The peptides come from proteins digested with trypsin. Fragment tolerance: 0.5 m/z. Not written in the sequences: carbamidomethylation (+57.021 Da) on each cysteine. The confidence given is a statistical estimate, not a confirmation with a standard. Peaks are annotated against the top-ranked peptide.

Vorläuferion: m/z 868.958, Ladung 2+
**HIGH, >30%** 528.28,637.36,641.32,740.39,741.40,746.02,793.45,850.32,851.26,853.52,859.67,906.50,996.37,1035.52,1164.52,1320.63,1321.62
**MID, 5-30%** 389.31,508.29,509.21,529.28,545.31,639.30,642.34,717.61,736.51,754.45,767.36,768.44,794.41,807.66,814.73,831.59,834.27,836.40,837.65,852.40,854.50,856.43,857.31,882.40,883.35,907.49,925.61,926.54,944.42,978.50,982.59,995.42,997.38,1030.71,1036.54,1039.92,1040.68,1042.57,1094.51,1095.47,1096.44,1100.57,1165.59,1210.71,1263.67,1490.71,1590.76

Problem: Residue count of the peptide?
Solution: Number of residues: 16.

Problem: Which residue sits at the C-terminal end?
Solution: That is lysine (K).

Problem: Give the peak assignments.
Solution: 508.29 y4 | 637.36 y5 | 736.51 y6 | 793.45 y7 | 906.50 y8 | 1035.52 y9 | 1164.52 y10 | 1263.67 y11 | 1320.63 y12 | 717.61 y13²⁺ | 1490.71 y14 | 746.02 y14²⁺ | 944.42 b9 | 1100.57 b11 | 1590.76 b15 | 926.54 b9-H2O | 389.31 a4 | 545.31 a6 | 859.67 p-H2O²⁺ | 794.41 y7 isotope | 907.49 y8 isotope | 1036.54 y9 isotope | 1165.59 y10 isotope | 1321.62 y12 isotope

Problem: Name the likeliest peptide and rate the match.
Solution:
  FVGIGVEELGVEDFVK, 99%